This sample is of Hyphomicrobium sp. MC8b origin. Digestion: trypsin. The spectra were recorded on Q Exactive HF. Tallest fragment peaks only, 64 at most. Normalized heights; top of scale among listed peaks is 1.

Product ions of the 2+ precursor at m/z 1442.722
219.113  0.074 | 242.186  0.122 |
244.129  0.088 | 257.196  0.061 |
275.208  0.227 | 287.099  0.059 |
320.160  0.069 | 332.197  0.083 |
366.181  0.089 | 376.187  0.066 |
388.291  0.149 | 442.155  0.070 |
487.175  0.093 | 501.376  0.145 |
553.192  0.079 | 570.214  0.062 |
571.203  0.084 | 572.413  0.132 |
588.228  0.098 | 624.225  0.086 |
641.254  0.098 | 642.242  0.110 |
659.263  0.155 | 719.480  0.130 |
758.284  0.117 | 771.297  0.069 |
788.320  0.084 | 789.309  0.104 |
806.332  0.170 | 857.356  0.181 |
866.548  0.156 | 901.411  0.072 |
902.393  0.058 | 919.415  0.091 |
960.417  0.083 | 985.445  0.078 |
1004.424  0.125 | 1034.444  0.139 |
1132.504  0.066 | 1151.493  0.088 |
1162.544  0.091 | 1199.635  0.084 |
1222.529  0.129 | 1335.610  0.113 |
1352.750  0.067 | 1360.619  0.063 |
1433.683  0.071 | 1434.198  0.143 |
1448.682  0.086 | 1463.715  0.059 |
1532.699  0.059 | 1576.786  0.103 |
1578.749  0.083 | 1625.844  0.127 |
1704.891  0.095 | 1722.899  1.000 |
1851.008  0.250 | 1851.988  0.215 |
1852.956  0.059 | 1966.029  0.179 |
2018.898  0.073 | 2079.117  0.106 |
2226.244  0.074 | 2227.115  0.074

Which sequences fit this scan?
{"AENGDTAFLDKPGSEEEEVFFALLKK": "99%"}

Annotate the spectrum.
219.113 AF internal | 242.186 LK internal | 244.129 DK internal | 257.196 y2-H2O | 275.208 y2 | 287.099 NGD internal | 320.160 TAF internal | 332.197 AFL internal | 366.181 FFA internal | 376.187 FLD internal | 388.291 y3 | 487.175 b5 | 501.376 y4 | 570.214 b6-H2O | 571.203 b6-NH3 | 572.413 y5 | 588.228 b6 | 641.254 b7-H2O | 642.242 b7-NH3 | 659.263 b7 | 719.480 y6 | 788.320 b8-H2O | 789.309 b8-NH3 | 806.332 b8 | 866.548 y7 | 901.411 b9-H2O | 902.393 b9-NH3 | 919.415 b9 | 960.417 b18++ | 1034.444 b10 | 1162.544 b11 | 1199.635 y21++ | 1352.750 y11 | 1434.198 p-NH3++ | 1532.699 b15 | 1625.844 y14 | 1704.891 y15-H2O | 1722.899 y15 | 1851.008 y16 | 1966.029 y17 | 2018.898 b19 | 2079.117 y18